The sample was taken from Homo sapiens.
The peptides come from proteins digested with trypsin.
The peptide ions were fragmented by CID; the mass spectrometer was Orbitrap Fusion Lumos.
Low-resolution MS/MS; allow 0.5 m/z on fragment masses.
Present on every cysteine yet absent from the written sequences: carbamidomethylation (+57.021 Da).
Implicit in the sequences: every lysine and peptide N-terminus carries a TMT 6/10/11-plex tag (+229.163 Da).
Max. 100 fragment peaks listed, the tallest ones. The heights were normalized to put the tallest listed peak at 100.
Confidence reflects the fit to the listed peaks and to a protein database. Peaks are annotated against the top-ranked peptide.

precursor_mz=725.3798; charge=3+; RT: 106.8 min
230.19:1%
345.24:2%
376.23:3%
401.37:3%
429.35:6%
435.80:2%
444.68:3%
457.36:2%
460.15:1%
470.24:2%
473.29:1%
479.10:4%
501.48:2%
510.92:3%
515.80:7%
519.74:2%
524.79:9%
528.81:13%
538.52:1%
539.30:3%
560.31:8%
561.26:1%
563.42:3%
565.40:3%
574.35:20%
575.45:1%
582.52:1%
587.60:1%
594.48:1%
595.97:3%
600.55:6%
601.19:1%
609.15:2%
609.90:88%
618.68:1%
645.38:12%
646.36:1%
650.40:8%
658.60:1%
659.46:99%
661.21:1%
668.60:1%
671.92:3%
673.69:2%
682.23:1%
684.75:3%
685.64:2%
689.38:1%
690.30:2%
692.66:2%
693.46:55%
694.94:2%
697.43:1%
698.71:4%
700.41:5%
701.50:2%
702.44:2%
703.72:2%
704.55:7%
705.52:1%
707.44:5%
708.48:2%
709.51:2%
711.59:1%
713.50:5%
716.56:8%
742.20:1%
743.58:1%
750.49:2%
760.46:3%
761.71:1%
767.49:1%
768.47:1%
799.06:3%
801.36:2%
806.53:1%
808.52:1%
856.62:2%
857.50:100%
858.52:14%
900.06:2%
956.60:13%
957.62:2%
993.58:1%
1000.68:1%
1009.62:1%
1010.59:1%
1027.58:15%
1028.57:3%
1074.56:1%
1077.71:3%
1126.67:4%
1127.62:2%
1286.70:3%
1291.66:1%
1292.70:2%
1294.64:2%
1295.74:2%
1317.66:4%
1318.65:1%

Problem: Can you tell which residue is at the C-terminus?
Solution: R (arginine).

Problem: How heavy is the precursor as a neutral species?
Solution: Mass (neutral) 2173.118 Da, computed as (m/z − 1.00728) × 3.

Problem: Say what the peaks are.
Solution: 560.31 y5, 760.46 y7, 857.50 y8, 429.35 y8++, 956.60 y9, 1027.58 y10, 1126.67 y11, 1286.70 y12, 563.42 b3, 700.41 b4, 401.37 b5++, 524.79 b7++, 574.35 b8++, 609.90 b9++, 1317.66 b10, 659.46 b10++, 650.40 b10-H2O++, 799.06 b13-H2O++, 561.26 y5 isotope, 701.50 b4 isotope, 858.52 y8 isotope, 957.62 y9 isotope, 1028.57 y10 isotope, 1127.62 y11 isotope, 1318.65 b10 isotope

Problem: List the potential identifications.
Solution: DAFHTSCVAVPSISQGLR (prob. 0.99)

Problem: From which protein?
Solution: Lysine-specific demethylase 5B (KDM5B, Q9UGL1), residues 1197 to 1214.

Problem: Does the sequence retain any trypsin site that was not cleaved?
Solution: None were missed.